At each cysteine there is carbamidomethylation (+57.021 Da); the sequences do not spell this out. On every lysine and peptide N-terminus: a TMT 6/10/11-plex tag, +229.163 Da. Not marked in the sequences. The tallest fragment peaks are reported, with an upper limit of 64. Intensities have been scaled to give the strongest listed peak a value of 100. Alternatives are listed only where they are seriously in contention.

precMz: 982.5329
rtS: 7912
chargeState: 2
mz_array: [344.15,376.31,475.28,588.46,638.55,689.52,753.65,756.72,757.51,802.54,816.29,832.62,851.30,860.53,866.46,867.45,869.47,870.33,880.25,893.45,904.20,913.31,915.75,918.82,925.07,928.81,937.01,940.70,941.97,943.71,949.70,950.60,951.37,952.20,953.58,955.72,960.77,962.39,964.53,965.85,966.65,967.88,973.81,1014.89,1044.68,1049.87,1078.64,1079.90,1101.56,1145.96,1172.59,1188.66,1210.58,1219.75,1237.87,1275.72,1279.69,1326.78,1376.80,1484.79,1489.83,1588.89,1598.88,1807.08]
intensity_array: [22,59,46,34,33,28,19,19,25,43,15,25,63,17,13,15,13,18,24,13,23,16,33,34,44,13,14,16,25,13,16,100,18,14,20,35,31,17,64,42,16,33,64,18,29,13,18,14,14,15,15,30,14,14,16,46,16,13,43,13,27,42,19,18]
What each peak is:
376.31  y1
1044.68  y7
1101.56  y8
1188.66  y9
1275.72  y10
1376.80  y11
344.15  b1
475.28  b2
588.46  b3
689.52  b4
1078.64  b9
1326.78  b11
1588.89  b13
869.47  y5-NH3
638.55  y3 or y10++
1489.83  y12 or b12
973.81  prec-H2O++
Assignment: NMLTSSGASFTYVK - 0.99
Theoretical neutral mass: 1963.0490 Da; Mass error: +1.1 ppm; Explained intensity: 33%; Backbone bonds with an ion: 10 of 13; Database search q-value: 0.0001; Source protein: E3 ubiquitin-protein ligase RNF213 (RNF213, Q63HN8); Location: 921-934; Taxon: Homo sapiens; Neutral mass: 1963.051 Da; Order taken from the database: A8-S9, F10-T11, Y12-V13

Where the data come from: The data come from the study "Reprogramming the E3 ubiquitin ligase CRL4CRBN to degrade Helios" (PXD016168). The sample analysed here came from Homo sapiens. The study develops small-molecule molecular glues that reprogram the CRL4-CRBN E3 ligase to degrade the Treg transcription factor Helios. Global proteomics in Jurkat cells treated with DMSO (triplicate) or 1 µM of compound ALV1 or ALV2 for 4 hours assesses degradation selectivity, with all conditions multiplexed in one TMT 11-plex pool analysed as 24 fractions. The sample: run type: fraction series; strain: Jurkat; material: cells; health: T-cell acute lymphoblastic leukemia cell line; time: 4 hours; tmt channels: vehicle (DMSO) x3, ALV1 1 µM, ALV2 1 µM; fraction: 17. Proteins were cut into peptides with trypsin. Instrument: Orbitrap Fusion Lumos; fragmentation: CID. Expect fragment mass errors of up to 0.5 m/z.